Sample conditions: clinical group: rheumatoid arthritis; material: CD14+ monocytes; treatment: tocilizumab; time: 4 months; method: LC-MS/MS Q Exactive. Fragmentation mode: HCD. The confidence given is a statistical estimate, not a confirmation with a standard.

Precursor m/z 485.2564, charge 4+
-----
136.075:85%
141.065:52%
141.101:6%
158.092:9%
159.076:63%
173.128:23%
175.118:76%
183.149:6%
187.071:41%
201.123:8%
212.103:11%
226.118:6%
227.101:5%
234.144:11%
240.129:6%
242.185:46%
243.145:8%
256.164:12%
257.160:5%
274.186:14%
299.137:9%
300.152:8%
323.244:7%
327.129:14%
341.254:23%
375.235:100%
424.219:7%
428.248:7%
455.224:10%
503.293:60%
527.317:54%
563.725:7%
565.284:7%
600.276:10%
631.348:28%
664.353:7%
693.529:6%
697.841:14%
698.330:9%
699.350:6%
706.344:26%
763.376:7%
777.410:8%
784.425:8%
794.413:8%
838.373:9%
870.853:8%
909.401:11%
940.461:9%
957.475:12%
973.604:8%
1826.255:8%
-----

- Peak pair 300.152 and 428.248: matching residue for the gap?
  The gap is 128.096, which matches lysine (K), residue mass 128.095.

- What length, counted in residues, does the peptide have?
  17 residues.

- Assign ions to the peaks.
  175.118: y1 +R | 274.186: y2 +V | 375.235: y3 +T | 503.293: y4 +Q | 631.348: y6 +GA | 794.413: y7 +Y | 957.475: y8 +Y | 706.344: y12 2+ | 187.071: b2 +GE | 300.152: b3 +L | 428.248: b4 +K | 527.317: b5 +V | 158.092: y1-NH3 | 257.160: y2-NH3 | 243.145: y4-H2O 2+ | 940.461: y8-NH3 | 697.841: y12-NH3 2+ | 159.076: a2 | 173.128: int. TV-CO | 201.123: int. TV | 212.103: int. PN | 242.185: int. LK | 327.129: int. PND | 341.254: int. LKV | 455.224: int. KYY | 136.075: imm Y

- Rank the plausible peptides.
  GELKVPNDKYYGAQTVR, probability 99%

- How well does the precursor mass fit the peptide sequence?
  The calculated m/z comes out at 485.2574, for an error of -2.2 ppm.